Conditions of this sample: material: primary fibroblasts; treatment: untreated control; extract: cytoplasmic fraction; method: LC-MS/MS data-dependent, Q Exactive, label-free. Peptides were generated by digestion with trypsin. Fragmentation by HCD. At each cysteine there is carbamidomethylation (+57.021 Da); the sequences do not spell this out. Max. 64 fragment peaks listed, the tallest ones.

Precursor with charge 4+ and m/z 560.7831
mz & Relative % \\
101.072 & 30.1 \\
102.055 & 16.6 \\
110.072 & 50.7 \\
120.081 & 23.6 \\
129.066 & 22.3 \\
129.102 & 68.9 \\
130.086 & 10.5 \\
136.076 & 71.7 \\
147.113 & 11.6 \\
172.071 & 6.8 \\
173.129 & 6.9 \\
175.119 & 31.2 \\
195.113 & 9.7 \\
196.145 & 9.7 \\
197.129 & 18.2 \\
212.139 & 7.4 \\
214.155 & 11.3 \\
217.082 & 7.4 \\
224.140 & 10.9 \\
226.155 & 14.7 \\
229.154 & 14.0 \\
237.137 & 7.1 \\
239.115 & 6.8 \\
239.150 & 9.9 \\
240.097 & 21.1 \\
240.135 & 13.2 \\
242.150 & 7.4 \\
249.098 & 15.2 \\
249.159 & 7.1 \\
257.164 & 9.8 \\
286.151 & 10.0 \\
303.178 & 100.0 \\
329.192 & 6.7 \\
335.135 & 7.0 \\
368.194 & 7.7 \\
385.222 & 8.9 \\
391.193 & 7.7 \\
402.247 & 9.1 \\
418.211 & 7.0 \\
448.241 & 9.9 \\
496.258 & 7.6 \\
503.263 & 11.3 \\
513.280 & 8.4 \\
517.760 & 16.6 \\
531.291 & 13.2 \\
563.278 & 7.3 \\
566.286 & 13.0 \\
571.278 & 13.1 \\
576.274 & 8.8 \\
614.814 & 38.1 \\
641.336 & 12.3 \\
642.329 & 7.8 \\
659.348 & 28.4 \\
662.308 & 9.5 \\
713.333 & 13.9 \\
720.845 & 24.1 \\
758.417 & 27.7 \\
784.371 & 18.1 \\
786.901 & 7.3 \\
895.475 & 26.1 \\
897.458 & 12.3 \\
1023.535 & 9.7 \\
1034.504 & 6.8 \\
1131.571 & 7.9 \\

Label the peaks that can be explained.
ion	m/z
y(1)	175.119
y(2)	303.178
y(3)	418.211
y(4)	531.291
y(5)	659.348
y(6)	758.417
y(7)	895.475
y(7)^2+	448.241
y(8)	1023.535
b(2)	257.164
b(3)	385.222
b(4)	513.280
b(5)	641.336
y(2)-NH3	286.151
y(5)-NH3	642.329
y(8)-H2O^2+	503.263
b(2)-H2O	239.150
b(2)-NH3	240.135
b(2)-H2O^2+	120.081
b(3)-NH3	368.194
b(4)-NH3	496.258
int GN	172.071
int LQ-CO	214.155
int HV	237.137
int LQ	242.150
int GNY	335.135
Imm-Q	101.072
Imm-E	102.055
Imm-H	110.072
Imm-Y	136.076

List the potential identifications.
KQQQQEGNYLQHVQLDQR
Chance of being right: 0.99

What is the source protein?
RanBP-type and C3HC4-type zinc finger-containing protein 1 (RBCK1, Q9BYM8), residues 254 to 271.

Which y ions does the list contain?
y1, y2, y3, y4, y5, y6, y7 and y8.